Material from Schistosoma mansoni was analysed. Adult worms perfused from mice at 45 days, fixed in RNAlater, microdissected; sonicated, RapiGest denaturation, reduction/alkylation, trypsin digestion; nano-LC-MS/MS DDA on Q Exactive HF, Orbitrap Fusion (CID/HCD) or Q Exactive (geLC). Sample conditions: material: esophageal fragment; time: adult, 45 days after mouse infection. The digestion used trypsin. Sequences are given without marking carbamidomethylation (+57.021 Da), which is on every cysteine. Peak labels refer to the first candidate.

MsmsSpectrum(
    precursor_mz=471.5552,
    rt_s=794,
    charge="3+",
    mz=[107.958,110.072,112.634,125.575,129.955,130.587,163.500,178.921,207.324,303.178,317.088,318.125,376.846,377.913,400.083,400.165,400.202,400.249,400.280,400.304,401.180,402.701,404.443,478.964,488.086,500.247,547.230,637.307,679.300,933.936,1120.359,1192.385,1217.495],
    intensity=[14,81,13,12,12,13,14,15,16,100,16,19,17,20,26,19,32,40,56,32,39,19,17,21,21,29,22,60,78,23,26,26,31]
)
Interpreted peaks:
- y2 +QR, 303.178
- y6, 679.300
- b3 +ERD, 401.180
- b4 +V, 500.247
- b5 +H, 637.307
- b10-NH3++, 547.230
- Imm-H, 110.072
What it could be:
1) ERDVHPSSSDQR - 90%
Modifications: none; Chemical formula: C55H89N21O23; Intensity explained: 42%; Bonds covered: 5 of 11; From protein: Putative p30 dbc protein (A0A3Q0KUN0); Protein positions: 106-117; Taxon: Schistosoma mansoni; Measured neutral mass: 1411.644 Da